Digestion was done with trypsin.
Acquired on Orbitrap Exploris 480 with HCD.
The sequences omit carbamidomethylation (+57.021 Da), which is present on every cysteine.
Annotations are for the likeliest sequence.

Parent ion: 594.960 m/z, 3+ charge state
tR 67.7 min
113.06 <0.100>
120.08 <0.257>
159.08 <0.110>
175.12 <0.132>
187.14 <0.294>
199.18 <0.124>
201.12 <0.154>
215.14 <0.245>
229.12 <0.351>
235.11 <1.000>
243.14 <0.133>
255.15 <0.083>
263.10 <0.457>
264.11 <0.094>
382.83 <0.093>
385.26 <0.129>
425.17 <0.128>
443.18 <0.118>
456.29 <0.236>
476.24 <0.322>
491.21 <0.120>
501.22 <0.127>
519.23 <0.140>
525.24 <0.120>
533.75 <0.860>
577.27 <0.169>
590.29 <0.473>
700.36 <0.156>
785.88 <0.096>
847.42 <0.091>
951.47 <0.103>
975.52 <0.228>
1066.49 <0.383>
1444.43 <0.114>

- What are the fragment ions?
  y_1+ = 175.12 | y_3+ = 385.26 | y_4+ = 456.29 | y_6+ = 700.36 | y_9+ = 951.47 | y_9++ = 476.24 | y_10+ = 1066.49 | y_10++ = 533.75 | y_11++ = 590.29 | b_2+ = 263.10 | b_4+ = 491.21 | y_10-NH3++ = 525.24 | a_2+ = 235.11 | int. VE-CO = 201.12 | int. EI-CO = 215.14 | int. VE = 229.12 | int. EI = 243.14 | imm F = 120.08

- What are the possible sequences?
  DFVEILDGGHEDAPLR
ID confidence: very high
Also possible: nothing close

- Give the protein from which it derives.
  Cubilin (CUBN, O60494), residues 1678 to 1693.

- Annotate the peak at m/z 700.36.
  m/z 700.36, ion y_6+, the last 6 residues (EDAPLR), charge 1+.

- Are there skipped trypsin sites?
  None present.

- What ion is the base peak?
  m/z 235.11 corresponds to a_2+, i.e. the first 2 residues (DF), charge 1+, minus CO.